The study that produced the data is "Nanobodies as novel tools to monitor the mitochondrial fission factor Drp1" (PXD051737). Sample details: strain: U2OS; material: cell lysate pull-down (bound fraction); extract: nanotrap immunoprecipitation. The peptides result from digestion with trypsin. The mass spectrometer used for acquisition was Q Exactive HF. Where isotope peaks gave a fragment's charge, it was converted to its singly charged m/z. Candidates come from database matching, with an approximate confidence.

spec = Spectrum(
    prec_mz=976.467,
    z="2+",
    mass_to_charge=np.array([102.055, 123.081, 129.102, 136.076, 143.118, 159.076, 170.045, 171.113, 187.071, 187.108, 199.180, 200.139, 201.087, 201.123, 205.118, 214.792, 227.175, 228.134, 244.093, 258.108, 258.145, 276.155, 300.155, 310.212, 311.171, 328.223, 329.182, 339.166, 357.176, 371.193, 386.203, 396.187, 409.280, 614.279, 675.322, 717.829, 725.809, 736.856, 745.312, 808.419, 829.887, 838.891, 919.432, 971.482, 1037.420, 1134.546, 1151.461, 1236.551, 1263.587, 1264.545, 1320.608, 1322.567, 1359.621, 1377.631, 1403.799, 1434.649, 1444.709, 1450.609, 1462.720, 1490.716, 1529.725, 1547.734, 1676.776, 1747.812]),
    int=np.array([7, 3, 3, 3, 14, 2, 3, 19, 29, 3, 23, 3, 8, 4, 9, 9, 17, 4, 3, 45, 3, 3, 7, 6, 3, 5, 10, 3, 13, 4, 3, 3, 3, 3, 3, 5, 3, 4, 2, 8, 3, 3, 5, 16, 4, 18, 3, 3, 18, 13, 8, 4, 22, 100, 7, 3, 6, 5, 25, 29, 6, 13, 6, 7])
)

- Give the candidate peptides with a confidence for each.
  ILTVEDHYYEGGIGEAVS (confidence 99%)

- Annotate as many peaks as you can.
  y2 +VS	205.118
y3 +A	276.155
b2 +IL	227.175
b3 +T	328.223
b7	808.419
b8 +Y	971.482
b9 +Y	1134.546
b10 +E	1263.587
b11 +G	1320.608
b12 +G	1377.631
b13 +I	1490.716
b14 +G	1547.734
b15 +E	1676.776
b15^2	838.891
b16 +A	1747.812
y2-H2O	187.108
y3-H2O	258.145
b3-H2O	310.212
b4-H2O	409.280
b12-H2O	1359.621
b13-H2O^2	736.856
b14-H2O	1529.725
b15-H2O^2	829.887
a2	199.180
a13	1462.720
int(GI-CO)	143.118
int(EG-CO)	159.076
int(GI)	171.113
int(EG)	187.071
int(EA)	201.087
int(TV)	201.123
int(GGI)	228.134
int(EGG)	244.093
int(GEA)	258.108
int(IGE)	300.155
int(EGGI)	357.176
int(IGEA)	371.193
E immonium	102.055
Y immonium	136.076

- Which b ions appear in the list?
  b2, b3, b7, b8, b9, b10, b11, b12, b13, b14, b15 and b16.

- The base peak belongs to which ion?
  m/z 1377.631 represents b12, namely the first 12 residues (ILTVEDHYYEGG), charge 1+.

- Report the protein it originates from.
  Transketolase (TKT, P29401), residues 556 to 573.

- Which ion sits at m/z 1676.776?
  Assignment for m/z 1676.776: b15, i.e. the first 15 residues (ILTVEDHYYEGGIGE), charge 1+.